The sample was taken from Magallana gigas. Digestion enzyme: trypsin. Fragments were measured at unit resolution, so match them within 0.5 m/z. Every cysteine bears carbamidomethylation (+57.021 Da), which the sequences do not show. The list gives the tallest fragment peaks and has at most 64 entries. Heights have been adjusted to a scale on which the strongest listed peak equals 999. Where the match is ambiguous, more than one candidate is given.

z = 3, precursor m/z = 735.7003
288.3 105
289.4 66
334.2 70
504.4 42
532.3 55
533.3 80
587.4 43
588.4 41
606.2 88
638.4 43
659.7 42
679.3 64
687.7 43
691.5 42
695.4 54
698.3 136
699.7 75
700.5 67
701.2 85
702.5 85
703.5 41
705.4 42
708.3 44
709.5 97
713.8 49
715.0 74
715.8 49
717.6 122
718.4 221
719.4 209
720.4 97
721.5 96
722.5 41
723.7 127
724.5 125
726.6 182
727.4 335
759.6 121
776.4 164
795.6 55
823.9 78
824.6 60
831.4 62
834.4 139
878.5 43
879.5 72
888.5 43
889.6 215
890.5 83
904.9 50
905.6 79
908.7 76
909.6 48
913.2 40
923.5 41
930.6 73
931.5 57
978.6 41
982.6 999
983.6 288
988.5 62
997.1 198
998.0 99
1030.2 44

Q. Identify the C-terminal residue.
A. Lysine, K.

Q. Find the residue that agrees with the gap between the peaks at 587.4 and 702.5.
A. gap=115.1; residue=aspartate (D); residue mass=115.0

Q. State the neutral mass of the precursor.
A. First m/z − 1.00728, then × 3: 2204.079 Da.

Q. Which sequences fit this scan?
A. IKWMESNADAEVEDLKAQK
Chance of being right: 0.99

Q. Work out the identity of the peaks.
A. 587.4 [y5], 698.3 [y18^3], 702.5 [y6], 703.5 [y6 isotope], 759.6 [y14^2], 823.9 [y15^2], 831.4 [y7], 889.6 [y16^2 or b7], 982.6 [y17^2], 1030.2 [b18^2]

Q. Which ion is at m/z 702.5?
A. The peak at m/z 702.5 is the ion y6, which here means the last 6 residues (DLKAQK), charge 1+.